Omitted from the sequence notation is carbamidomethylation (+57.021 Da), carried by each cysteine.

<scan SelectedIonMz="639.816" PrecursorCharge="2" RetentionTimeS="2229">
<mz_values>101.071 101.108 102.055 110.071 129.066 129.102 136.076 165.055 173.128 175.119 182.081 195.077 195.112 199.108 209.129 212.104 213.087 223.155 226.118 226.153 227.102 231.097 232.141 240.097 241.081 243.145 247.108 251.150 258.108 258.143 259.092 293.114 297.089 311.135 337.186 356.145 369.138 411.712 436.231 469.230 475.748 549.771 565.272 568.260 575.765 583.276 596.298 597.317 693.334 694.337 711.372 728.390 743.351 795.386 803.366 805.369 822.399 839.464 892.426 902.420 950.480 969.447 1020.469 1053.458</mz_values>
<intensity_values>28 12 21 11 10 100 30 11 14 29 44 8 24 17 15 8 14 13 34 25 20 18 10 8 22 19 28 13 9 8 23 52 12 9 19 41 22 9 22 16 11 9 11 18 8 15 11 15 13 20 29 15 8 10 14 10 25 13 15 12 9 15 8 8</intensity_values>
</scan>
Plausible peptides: {"KPEEINKEEY": "99%"}
Matched intensity: 36% | Bond coverage: 7 of 9 | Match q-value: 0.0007 | Termini: one end was not made by the enzyme | Stretches of unproven order: none
Marked peaks: 293.114 [y_2-H2O], 182.081 [y_1], 356.145 [int PEE], 136.076 [imm. Y], 711.372 [b_6], 226.153 [b_2], 102.055 [imm. E], 694.337 [b_6-NH3], 337.186 [b_3-H2O], 568.260 [y_4], 469.230 [int PEEI], 209.129 [b_2-NH3], 597.317 [b_5], 839.464 [b_7], 101.108 [a_1], 475.748 [b_8-H2O++], 795.386 [y_6], 950.480 [b_8-H2O], 575.765 [y_9++], 1053.458 [y_8]

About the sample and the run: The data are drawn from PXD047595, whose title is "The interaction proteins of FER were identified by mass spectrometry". Species: Arabidopsis thaliana. Proteolysis: trypsin. The measurements used Q Exactive Plus as the mass spectrometer and HCD for fragmentation.